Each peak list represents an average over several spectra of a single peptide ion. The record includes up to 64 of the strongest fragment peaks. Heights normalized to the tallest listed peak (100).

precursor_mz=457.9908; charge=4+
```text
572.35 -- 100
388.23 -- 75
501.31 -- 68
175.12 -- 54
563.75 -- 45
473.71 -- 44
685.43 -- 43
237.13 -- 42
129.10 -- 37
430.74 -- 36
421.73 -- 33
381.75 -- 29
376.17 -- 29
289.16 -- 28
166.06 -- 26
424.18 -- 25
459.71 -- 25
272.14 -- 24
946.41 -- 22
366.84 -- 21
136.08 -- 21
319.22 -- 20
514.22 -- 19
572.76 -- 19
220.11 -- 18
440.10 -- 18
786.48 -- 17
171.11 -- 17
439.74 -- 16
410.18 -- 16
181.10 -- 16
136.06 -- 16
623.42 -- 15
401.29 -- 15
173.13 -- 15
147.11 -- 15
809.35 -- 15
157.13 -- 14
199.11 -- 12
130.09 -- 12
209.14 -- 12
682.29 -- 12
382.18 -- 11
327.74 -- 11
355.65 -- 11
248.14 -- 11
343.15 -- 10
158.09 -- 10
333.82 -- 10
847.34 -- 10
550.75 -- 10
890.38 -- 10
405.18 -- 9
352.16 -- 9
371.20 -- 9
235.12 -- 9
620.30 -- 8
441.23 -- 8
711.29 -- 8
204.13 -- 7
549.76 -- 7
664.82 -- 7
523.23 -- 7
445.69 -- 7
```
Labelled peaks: 175.12 [y1 +R] | 289.16 [y2 +N] | 388.23 [y3 +V] | 501.31 [y4 +L] | 572.35 [y5 +A] | 685.43 [y6 +I] | 786.48 [y7 +T] | 237.13 [b2 +VH] | 352.16 [b3 +D] | 809.35 [b7] | 405.18 [b7++] | 946.41 [b8 +H] | 473.71 [b8++] | 572.76 [b10++ +PT] | 382.18 [b10+++] | 664.82 [b12++ +IA] | 158.09 [y1-NH3] | 272.14 [y2-NH3] | 371.20 [y3-NH3] | 563.75 [b10-H2O++] | 620.30 [b11-H2O++] | 209.14 [a2] | 171.11 [int PT-CO] | 181.10 [int PT-H2O] | 199.11 [int PT] | 235.12 [int HP]
Matches:
#1 VHDGERDHPTIALVNR 99%
Calculated monoisotopic mass: 1827.9340 Da | Backbone bonds with an ion: 11 of 15 | Species: Escherichia coli

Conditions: The specimen is from Escherichia coli. Spectra were acquired by HCD fragmentation.